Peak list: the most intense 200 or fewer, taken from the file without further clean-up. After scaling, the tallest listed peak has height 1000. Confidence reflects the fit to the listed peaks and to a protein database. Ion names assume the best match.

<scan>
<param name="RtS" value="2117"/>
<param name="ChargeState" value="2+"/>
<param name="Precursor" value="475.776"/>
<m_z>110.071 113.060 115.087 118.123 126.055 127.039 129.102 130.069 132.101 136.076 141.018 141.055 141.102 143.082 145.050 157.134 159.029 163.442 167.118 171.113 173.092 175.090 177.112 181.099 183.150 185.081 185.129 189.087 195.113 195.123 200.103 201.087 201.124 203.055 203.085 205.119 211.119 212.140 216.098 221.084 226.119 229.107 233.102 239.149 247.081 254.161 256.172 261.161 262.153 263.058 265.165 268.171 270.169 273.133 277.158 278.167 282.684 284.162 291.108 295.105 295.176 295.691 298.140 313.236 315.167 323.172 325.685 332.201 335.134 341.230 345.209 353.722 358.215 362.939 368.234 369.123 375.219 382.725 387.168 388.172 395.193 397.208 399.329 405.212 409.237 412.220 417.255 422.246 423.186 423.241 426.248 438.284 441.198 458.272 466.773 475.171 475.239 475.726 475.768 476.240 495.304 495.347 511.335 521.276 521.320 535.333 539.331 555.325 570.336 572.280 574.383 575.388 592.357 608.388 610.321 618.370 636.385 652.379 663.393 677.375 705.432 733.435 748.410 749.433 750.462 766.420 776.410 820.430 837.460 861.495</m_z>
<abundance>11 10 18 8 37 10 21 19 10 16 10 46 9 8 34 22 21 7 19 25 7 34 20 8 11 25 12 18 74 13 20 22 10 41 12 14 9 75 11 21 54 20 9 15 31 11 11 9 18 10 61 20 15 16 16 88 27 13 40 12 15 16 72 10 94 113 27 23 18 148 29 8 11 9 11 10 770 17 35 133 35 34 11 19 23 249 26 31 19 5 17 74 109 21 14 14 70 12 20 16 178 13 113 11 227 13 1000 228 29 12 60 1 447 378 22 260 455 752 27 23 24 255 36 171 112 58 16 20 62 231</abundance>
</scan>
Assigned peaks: y_3+ at 315.167, y_4+ at 412.220, y_6+ at 610.321, y_7+ at 766.420, y_8+ at 837.460, b_2+ at 185.129, b_3+ at 341.230, b_4+ at 438.284, b_5+ at 539.331, b_5++ at 270.169, b_6+ at 636.385, b_7+ at 733.435, b_8+ at 861.495, y_2-H2O+ at 200.103, y_2-NH3+ at 201.087, y_3-NH3+ at 298.140, y_4-NH3+ at 395.193, y_7-H2O+ at 748.410, y_8-NH3+ at 820.430, b_2-H2O+ at 167.118, b_5-H2O+ at 521.320, b_5-H2O++ at 261.161, b_6-H2O+ at 618.370, b_7-H2O++ at 358.215, b_8-H2O++ at 422.246, a_2+ at 157.134, a_3+ at 313.236, a_5+ at 511.335, a_6+ at 608.388, prec-H2O++ at 466.773, internal-PP at 195.113, internal-PQ at 226.119, internal-RP at 254.161, internal-PPQ at 323.172, internal-ARPT at 426.248, internal-PTPPQ at 521.276
Peptide matches:
- IARPTPPQA (very strong, 99%)
Intensity explained: 48%
Organism: Homo sapiens

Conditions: The sample originates from Homo sapiens. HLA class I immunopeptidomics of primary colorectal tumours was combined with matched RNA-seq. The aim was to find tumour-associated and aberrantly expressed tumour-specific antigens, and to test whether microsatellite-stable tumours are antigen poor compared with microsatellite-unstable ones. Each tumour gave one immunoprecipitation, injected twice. Sample details: material: primary tumor tissue (colon); clinical group: colorectal adenocarcinoma; extract: HLA class I peptides (W6/32 immunoprecipitation). These peptides were analyzed without prior protease digestion. The peptides were measured on Orbitrap Ascend.